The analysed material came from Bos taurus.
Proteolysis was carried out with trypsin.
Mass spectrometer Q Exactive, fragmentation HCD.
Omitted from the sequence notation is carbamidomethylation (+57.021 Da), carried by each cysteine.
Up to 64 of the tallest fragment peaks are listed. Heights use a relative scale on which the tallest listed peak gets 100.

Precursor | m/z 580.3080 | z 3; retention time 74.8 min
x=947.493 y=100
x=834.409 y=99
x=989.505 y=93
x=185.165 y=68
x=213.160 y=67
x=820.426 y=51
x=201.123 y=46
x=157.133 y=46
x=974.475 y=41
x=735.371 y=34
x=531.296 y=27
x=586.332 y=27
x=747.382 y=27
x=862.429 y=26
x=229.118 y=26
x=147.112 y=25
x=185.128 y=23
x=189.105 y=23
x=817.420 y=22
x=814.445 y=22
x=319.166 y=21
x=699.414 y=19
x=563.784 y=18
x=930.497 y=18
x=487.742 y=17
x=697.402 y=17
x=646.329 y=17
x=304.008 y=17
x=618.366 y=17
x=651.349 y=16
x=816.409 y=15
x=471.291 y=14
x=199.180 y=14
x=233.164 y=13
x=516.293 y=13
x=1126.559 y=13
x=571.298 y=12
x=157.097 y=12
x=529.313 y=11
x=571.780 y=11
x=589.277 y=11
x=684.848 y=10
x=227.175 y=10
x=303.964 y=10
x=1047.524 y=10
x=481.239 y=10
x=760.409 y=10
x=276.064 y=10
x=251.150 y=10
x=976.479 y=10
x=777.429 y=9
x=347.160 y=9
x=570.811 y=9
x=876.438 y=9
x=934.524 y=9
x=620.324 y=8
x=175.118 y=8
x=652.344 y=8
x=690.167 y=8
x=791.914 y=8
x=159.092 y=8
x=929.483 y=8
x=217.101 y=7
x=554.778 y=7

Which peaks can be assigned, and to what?
157.097 b2 | 175.118 y1 | 481.239 int TELH | 554.778 y10-18(2+) | 563.784 y10(2+) | 620.324 y11(2+) | 684.848 y12(2+) | 735.371 y13(2+) | 777.429 y7 | 791.914 y14(2+) | 820.426 y15(2+) | 989.505 y9 | 1126.559 y10

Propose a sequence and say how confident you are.
1. VGLTELHPDVFSTAPR - 0.99
Probably mixed in: ALCDLGPWVK (2+), giving 147.112 y1 | 185.128 b2 | 529.313 y4 | 586.332 y5 | 699.414 y6 | 814.445 y7 | 974.475 y8